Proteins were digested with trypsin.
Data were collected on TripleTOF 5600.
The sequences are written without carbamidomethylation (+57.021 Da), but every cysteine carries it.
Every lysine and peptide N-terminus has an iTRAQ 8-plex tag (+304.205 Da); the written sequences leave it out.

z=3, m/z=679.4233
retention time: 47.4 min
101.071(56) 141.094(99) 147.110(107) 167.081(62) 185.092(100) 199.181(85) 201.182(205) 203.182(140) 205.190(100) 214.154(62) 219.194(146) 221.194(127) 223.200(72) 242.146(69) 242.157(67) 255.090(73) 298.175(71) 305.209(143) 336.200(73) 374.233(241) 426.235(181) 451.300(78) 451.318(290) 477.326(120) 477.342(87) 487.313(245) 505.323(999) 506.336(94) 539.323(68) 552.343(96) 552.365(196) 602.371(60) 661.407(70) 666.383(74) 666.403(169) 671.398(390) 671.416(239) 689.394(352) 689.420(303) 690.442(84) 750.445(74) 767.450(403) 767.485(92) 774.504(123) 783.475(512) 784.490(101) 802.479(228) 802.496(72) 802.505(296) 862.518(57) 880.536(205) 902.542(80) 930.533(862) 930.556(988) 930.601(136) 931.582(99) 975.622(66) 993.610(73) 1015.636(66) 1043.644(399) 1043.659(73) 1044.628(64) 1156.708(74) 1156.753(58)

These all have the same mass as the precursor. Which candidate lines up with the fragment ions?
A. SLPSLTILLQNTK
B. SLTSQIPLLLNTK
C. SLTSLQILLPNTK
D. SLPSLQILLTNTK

Candidate D, SLPSLQILLTNTK. The number of matched b and y ions is 7 for A, 4 for B, 4 for C and 13 for D.

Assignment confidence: firm, 99%
Fragment assignments:
| m/z | ion |
|---|---|
| 101.071 | imm Q |
| 167.081 | internal PS-H2O |
| 185.092 | internal PS |
| 298.175 | internal LPS |
| 305.209 | tag ion |
| 426.235 | internal PSLQ |
| 451.318 | y1 |
| 477.326 | a2 |
| 487.313 | b2-H2O |
| 505.323 | b2 |
| 552.365 | y2 |
| 602.371 | b3 |
| 666.403 | y3 |
| 671.398 | b4-H2O |
| 689.420 | b4 |
| 750.445 | y4-NH3 |
| 767.450 | y4 |
| 784.490 | b5-H2O |
| 802.496 | b5 |
| 862.518 | y5-H2O |
| 880.536 | y5 |
| 930.556 | b6 |
| 975.622 | y6-H2O |
| 993.610 | y6 |
| 1015.636 | a7 |
| 1043.644 | b7 |
| 1156.708 | b8 |